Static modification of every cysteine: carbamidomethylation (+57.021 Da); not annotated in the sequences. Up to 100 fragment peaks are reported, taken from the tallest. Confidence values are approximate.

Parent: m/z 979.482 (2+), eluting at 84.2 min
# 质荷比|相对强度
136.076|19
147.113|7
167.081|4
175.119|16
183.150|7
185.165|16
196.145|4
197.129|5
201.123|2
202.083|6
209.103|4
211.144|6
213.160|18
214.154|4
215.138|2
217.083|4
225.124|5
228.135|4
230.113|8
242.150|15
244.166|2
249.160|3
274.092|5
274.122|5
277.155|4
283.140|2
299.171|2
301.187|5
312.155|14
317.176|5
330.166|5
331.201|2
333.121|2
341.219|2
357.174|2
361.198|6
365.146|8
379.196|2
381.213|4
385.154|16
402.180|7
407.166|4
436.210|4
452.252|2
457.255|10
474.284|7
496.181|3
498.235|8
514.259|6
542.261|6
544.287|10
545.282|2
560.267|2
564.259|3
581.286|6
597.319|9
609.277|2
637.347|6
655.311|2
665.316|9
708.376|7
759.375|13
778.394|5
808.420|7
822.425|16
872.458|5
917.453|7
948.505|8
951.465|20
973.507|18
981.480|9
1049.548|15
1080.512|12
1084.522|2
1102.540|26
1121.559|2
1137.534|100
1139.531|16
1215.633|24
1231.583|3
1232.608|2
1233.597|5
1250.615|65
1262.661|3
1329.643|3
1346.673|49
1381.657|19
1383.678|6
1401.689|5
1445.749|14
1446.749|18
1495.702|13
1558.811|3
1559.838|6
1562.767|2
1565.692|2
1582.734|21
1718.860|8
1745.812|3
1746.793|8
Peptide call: VLYSNMLGEENAYLWR
Assignment confidence: secure, 99%
Formula: C89H132N22O26S; Calculated monoisotopic mass: 1956.9404 Da; Bond coverage: 13 of 15; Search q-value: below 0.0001; Order not fixed by the main ion series: V1-L2, N11-A12
Fragment assignments:
mz,ion
175.119,y1
361.198,y2
474.284,y3
637.347,y4
822.425,y6
951.465,y7
1080.512,y8
1137.534,y9
1250.615,y10
1381.657,y11
1495.702,y12
1582.734,y13
1745.812,y14
213.160,b2
457.255,y3-NH3
1232.608,y10-H2O
1233.597,y10-NH3
1565.692,y13-NH3
560.267,b5-NH3
185.165,a2
202.083,SN internal
249.160,LY-CO internal
277.155,LY internal
333.121,SNM internal
365.146,YSN internal
136.076,immonium Y

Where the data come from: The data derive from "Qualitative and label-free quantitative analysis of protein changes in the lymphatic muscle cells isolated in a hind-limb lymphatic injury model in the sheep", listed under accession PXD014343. Species sampled: Ovis aries. Peptides were produced with trypsin as the protease. Data acquired on Q Exactive.